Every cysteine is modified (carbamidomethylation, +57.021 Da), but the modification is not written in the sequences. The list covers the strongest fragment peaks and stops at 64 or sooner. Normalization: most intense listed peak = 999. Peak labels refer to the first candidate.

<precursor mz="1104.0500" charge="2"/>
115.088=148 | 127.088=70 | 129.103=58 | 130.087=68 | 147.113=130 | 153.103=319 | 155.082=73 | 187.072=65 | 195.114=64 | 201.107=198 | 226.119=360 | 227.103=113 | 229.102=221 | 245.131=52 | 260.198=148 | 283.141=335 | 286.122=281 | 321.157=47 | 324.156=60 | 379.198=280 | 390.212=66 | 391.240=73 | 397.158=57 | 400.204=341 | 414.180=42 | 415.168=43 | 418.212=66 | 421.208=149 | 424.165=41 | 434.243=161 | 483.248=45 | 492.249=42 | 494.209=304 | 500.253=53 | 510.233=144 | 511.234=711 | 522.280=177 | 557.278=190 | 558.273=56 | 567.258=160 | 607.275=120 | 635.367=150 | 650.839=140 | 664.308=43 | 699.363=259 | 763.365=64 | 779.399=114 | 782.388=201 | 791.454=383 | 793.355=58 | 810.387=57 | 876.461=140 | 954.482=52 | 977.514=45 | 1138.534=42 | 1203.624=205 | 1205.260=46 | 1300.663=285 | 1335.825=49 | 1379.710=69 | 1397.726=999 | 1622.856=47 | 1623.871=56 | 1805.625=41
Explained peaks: 147.11 is y1 +K, 260.20 is y2 +L, 391.24 is y3 +M, 522.28 is y4 +M, 635.37 is y5 +I, 791.45 is y7 +GV, 977.51 is y9 +AN[+0.9840], 1203.62 is y11 +PE, 1300.66 is y12 +P, 650.84 is y12 2+, 1397.73 is y13 +P, 699.36 is y13 2+, 1622.86 is y15 +PQ, 954.48 is y18 2+ +PMG, 187.07 is b2 +EG, 810.39 is b8, 129.10 is y1-H2O, 130.09 is y1-NH3, 1379.71 is y13-H2O, 379.20 is b4-H2O, 567.26 is b6-H2O, 664.31 is b7-H2O, 793.36 is b8-NH3, 782.39 is a8, 127.09 is internal GP-CO, 155.08 is internal GP, 195.11 is internal PP, 201.11 is internal PM-CO, 226.12 is internal PQ, 227.10 is internal PE, 229.10 is internal PM, 245.13 is internal IM, 283.14 is internal GPQ, 286.12 is internal PMG, 324.16 is internal PPE, 414.18 is internal MGPQ, 421.21 is internal PPPE, 492.25 is internal PPPEA, 511.23 is internal PMGPQ, 607.28 is internal PPPEAN[+0.9840], 1623.87 is y15 M+1
Best hit: EGLPMGPQPPPEAN[+0.9840]GVIMMLK - 99%
Modifications: deamidation on N14
Chemical formula: C97H159N23O29S3
Error: +0.8 ppm
Protein match: CDK2-associated and cullin domain-containing protein 1 (CACUL1, Q86Y37)
Species: Homo sapiens
Residues the ladder does not order: E1-G2, P4-G6, P7-Q8, P11-E12, A13-N14, G15-V16

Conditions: The sample is from Homo sapiens. The proteins were cleaved with trypsin. Fragmentation used: HCD.